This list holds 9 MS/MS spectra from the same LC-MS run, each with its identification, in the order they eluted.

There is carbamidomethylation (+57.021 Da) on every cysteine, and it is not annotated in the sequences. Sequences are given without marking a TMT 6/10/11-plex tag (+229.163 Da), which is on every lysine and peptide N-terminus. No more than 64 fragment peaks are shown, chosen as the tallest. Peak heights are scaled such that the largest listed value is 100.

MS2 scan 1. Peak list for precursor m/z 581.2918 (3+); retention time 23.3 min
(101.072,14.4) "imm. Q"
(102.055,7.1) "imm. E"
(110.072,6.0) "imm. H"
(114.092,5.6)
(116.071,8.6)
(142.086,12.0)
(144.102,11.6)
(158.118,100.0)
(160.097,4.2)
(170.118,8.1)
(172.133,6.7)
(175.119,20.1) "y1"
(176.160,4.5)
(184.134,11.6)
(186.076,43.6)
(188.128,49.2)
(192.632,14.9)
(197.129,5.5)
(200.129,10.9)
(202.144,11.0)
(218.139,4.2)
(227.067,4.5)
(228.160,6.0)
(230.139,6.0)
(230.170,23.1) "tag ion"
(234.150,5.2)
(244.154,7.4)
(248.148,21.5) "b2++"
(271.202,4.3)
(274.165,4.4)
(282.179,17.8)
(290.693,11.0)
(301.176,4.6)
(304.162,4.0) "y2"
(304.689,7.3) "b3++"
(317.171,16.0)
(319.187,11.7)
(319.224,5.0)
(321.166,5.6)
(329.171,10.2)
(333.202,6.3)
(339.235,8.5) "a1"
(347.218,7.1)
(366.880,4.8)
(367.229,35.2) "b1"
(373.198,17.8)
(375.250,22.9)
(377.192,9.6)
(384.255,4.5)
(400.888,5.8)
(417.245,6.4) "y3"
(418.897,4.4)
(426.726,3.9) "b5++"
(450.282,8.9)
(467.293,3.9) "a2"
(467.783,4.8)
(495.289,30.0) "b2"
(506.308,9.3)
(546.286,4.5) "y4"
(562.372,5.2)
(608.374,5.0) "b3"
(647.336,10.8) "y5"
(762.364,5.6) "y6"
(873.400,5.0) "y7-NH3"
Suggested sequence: HQLEDQDTEIER
Chance of being right: 0.99
PTMs: only the fixed ones
Cleavages seen: 10 of 11
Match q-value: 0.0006
Source protein: Ras-specific guanine nucleotide-releasing factor 2 (Rasgrf2, P70392)
Residues the ladder does not order: E4-D5

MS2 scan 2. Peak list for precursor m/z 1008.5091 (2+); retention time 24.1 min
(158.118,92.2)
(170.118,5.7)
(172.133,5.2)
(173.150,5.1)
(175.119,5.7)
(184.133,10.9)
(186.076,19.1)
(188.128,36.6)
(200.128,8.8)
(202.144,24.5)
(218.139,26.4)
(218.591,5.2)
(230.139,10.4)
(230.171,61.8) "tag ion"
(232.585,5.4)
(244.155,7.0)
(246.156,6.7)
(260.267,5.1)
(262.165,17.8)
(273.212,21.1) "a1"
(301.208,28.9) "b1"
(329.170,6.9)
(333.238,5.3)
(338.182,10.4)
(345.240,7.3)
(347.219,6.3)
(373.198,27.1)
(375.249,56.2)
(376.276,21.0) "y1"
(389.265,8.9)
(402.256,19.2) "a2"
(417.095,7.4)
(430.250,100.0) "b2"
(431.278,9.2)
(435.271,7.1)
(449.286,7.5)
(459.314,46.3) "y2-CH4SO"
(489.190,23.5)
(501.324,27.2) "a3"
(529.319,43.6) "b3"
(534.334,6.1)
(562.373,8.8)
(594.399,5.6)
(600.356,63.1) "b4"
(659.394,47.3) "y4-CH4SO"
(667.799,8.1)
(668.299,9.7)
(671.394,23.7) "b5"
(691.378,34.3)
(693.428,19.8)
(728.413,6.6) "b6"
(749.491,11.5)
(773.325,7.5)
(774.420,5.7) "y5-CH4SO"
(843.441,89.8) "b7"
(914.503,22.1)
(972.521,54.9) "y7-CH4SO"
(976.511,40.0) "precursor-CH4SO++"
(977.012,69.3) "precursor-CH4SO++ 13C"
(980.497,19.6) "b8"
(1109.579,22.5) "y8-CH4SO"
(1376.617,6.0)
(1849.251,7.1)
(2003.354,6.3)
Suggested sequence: AEVAAGDHPTDAEM[Oxidation]K
Chance of being right: 0.99
PTMs: oxidation on M14
Cleavages seen: 9 of 14
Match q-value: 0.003
Source protein: Peptidyl-prolyl cis-trans isomerase FKBP4 (Fkbp4, P30416)
Residues the ladder does not order: P9-M14

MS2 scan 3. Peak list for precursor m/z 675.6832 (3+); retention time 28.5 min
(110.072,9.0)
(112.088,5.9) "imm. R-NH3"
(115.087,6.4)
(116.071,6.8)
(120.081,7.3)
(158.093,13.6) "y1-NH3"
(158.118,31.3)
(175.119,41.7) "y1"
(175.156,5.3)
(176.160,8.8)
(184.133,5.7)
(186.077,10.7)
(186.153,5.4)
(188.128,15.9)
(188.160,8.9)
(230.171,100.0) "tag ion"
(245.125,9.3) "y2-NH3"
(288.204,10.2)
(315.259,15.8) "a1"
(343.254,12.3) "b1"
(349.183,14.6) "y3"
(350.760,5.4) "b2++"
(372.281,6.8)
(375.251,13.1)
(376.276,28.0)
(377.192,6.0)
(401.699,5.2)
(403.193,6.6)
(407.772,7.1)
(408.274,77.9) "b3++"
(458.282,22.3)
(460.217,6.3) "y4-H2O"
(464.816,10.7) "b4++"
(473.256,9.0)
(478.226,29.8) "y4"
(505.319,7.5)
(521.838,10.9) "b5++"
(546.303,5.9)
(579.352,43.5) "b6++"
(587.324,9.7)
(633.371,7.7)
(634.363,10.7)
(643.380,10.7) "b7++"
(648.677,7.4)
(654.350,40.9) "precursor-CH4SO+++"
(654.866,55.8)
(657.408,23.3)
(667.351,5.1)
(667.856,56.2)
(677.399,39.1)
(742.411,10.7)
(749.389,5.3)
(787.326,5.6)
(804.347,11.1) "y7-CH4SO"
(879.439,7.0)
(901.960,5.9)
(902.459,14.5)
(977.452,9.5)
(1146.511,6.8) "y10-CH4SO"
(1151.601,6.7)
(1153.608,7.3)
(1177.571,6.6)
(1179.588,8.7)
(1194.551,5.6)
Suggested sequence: IKDINDQM[Oxidation]DESSR
Chance of being right: 0.99
PTMs: oxidation on M8
Cleavages seen: 10 of 12
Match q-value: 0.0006
Source protein: Pleckstrin homology-like domain family B member 2 (Phldb2, Q8K1N2)
Residues the ladder does not order: M8-D9

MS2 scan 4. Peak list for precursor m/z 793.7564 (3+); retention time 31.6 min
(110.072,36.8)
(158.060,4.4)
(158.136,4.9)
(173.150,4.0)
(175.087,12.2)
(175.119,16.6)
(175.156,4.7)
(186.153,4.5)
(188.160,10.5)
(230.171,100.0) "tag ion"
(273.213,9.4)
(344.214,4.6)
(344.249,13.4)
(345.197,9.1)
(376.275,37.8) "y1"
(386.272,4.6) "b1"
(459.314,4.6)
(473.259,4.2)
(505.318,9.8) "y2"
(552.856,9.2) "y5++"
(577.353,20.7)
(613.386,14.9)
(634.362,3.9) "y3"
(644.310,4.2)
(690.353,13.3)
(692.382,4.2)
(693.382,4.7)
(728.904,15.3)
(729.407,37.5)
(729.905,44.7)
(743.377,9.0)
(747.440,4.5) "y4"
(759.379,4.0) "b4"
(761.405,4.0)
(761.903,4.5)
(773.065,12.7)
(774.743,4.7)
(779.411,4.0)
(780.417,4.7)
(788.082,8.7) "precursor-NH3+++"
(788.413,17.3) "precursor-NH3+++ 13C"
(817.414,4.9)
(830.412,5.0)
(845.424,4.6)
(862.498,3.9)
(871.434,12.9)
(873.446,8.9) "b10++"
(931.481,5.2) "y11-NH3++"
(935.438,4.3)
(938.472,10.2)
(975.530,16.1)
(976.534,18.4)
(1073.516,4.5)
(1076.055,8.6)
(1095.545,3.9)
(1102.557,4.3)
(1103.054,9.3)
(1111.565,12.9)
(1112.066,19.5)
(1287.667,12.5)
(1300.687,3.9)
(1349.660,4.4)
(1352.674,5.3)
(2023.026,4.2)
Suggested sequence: RDEEEEEEKLEEK
Chance of being right: 0.90
PTMs: only the fixed ones
Cleavages seen: 7 of 12
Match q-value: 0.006
Source protein: Calnexin (Canx, P35564)
Residues the ladder does not order: D2-E4

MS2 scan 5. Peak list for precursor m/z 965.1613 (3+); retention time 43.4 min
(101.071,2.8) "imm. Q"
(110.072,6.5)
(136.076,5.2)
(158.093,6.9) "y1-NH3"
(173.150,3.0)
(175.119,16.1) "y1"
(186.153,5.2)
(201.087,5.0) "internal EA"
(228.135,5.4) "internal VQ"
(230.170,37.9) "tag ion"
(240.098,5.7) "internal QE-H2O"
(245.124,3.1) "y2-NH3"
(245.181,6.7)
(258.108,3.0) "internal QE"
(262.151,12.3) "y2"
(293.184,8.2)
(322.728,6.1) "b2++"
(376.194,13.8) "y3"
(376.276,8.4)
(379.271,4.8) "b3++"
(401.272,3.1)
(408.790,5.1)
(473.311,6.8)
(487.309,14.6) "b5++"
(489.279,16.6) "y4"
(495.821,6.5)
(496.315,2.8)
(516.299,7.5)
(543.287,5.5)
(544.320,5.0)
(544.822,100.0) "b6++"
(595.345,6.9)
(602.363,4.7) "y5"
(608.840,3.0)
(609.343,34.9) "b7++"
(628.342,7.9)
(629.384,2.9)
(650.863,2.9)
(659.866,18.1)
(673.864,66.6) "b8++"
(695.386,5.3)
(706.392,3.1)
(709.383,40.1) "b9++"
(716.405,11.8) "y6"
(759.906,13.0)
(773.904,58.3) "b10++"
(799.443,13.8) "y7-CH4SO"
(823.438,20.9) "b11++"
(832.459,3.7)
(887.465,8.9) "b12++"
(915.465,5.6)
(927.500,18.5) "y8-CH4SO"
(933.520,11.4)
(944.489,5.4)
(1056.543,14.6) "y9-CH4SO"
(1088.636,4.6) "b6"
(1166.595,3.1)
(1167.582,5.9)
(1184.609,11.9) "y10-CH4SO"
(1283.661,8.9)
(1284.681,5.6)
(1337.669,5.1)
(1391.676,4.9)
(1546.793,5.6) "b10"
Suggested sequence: GKLSEDEEAEVQEQM[Oxidation]NLLNSR
Chance of being right: 0.99
PTMs: oxidation on M15
Cleavages seen: 16 of 20
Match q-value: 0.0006
Source protein: Dystrophin (Dmd, P11531)
Residues the ladder does not order: G1-K2, S4-E5, E13-M15

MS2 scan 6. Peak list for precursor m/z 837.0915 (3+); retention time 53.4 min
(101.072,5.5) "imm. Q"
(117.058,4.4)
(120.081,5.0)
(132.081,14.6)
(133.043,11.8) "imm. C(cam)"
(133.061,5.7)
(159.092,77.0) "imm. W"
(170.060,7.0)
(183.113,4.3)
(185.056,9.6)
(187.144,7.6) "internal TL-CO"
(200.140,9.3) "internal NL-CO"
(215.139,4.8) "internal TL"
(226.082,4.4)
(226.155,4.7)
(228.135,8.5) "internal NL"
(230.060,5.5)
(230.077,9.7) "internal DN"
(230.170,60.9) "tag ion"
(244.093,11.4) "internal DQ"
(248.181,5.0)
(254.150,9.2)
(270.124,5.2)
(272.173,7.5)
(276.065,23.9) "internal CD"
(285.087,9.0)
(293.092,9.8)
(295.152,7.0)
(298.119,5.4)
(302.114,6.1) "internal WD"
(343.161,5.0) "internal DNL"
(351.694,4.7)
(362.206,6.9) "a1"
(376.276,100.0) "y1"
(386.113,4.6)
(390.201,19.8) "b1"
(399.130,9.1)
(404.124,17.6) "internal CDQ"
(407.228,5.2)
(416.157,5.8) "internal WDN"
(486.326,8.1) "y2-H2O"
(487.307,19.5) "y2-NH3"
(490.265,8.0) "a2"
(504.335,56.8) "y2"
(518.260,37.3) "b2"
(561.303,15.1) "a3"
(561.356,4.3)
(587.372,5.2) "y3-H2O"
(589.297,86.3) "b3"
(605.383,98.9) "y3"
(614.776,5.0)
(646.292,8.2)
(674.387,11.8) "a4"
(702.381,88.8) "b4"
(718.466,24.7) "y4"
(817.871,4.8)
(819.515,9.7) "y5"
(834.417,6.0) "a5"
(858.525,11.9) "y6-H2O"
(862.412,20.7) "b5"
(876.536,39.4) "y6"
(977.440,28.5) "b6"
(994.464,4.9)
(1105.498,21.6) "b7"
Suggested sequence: CQAICDQWDNLGTLTQK
Chance of being right: 0.99
PTMs: only the fixed ones
Cleavages seen: 13 of 16
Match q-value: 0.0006
Source protein: Alpha-actinin-3 (Actn3, O88990)
Residues the ladder does not order: W8-L11

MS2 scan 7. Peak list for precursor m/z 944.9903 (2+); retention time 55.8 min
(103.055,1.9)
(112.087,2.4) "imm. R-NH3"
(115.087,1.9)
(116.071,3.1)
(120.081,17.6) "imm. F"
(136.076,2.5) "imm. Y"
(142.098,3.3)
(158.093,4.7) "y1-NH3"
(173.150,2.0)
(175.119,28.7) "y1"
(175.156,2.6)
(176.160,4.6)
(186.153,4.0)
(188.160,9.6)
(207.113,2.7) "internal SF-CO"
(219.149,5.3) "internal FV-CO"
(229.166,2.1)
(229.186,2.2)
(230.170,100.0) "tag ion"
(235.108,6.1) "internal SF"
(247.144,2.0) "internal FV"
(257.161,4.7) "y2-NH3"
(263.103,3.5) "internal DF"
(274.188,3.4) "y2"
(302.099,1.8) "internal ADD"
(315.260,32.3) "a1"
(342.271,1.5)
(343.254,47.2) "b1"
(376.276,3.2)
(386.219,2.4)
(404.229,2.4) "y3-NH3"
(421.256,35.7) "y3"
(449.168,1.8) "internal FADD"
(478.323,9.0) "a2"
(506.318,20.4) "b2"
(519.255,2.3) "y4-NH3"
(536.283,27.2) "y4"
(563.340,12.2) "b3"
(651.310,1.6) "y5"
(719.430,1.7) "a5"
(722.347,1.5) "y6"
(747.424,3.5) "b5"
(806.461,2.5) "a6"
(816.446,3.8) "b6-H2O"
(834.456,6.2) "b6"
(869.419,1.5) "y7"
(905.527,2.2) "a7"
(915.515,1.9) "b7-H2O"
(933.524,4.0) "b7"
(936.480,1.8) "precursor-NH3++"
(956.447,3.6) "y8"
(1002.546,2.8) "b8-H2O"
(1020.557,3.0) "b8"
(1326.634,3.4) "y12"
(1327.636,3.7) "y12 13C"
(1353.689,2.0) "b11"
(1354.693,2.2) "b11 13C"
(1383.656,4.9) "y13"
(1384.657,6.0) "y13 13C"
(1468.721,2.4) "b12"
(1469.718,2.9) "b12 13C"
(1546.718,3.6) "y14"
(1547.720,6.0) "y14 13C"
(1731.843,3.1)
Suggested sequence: LYGPSSVSFADDFVR
Chance of being right: 0.99
PTMs: only the fixed ones
Cleavages seen: 13 of 14
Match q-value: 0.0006
Source protein: Serpin H1 (Serpinh1, P19324)
Residues the ladder does not order: P4-S5

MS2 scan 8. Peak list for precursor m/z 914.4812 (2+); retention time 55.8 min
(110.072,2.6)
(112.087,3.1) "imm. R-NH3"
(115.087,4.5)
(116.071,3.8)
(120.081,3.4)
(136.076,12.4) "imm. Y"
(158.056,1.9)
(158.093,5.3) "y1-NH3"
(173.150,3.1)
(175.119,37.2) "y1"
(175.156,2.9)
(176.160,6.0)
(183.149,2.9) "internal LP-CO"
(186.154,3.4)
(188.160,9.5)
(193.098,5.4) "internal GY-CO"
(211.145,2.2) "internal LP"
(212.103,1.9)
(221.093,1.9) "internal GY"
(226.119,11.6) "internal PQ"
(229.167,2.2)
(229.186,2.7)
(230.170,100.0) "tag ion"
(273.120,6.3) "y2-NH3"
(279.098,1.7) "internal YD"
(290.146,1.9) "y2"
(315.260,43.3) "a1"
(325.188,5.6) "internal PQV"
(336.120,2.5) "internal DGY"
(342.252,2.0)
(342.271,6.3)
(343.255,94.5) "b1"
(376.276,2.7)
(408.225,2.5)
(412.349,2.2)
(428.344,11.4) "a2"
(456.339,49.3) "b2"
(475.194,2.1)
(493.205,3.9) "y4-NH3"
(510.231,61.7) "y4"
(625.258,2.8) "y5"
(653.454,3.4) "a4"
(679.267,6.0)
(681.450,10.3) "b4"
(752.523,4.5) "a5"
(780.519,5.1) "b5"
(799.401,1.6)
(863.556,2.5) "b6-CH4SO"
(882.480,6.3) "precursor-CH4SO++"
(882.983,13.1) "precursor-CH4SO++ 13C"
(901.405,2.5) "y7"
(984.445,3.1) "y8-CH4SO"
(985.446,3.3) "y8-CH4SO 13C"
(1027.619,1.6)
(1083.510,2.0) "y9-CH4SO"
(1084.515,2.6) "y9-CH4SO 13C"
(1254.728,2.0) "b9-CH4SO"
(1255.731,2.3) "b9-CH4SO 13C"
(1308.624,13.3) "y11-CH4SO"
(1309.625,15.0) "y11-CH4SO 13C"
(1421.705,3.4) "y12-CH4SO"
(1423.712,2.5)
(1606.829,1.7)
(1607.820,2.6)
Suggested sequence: LLPQVM[Oxidation]YLDGYDR
Chance of being right: 0.99
PTMs: oxidation on M6
Cleavages seen: 9 of 12
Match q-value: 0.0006
Source protein: Acidic leucine-rich nuclear phosphoprotein 32 family member A (Anp32a, O35381)
Residues the ladder does not order: P3-Q4, Y7-L8, G10-Y11

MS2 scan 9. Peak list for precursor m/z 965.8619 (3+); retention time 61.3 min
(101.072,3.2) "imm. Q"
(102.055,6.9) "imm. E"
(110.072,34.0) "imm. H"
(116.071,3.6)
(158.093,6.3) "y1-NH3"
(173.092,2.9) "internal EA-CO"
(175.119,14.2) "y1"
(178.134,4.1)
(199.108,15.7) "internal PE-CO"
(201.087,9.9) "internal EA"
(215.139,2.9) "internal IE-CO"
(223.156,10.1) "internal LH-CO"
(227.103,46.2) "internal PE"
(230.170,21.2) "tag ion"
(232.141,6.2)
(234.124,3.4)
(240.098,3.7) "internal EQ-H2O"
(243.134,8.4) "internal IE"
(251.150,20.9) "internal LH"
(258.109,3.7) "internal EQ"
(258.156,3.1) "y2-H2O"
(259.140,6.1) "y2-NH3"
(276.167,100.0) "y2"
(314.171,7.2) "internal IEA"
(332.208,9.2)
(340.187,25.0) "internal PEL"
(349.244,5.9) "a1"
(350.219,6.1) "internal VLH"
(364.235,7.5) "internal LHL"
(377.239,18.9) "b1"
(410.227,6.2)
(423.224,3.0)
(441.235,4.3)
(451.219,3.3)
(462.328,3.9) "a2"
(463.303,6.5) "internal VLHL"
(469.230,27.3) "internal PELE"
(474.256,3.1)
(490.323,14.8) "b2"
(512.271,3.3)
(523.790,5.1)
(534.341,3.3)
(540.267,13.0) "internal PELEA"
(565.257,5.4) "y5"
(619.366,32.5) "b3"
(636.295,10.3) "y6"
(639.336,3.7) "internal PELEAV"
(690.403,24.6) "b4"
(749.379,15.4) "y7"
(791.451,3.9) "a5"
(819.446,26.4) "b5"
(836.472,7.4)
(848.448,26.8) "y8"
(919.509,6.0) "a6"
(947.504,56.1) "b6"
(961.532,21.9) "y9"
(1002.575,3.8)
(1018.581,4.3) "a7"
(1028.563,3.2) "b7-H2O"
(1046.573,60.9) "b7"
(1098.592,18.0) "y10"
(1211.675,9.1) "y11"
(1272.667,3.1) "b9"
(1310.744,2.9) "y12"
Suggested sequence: FIEAEQVPELEAVLHLVIASSDTR
Chance of being right: 0.99
PTMs: only the fixed ones
Cleavages seen: 18 of 23
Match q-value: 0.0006
Source protein: Proteasome adapter and scaffold protein ECM29 (Ecpas, Q6PDI5)
Residues the ladder does not order: P8-E9, L10-A12, S20-D22

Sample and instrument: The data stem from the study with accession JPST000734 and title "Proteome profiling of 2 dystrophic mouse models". Sampled organism(s): Mus musculus. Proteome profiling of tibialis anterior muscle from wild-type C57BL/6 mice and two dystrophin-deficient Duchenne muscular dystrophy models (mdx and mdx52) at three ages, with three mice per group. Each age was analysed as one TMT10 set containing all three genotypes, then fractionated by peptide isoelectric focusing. Conditions of this sample: strain: C57BL/6 background; material: tibialis anterior muscle; health: mixed: healthy and Duchenne muscular dystrophy models; time: 16 weeks of age; multiplexed genotypes: wild type, mdx, mdx52 (3 mice each); fraction: IEF fraction 31. Proteolytic enzyme: trypsin. For these measurements the instrument was Q Exactive and fragmentation was done by HCD.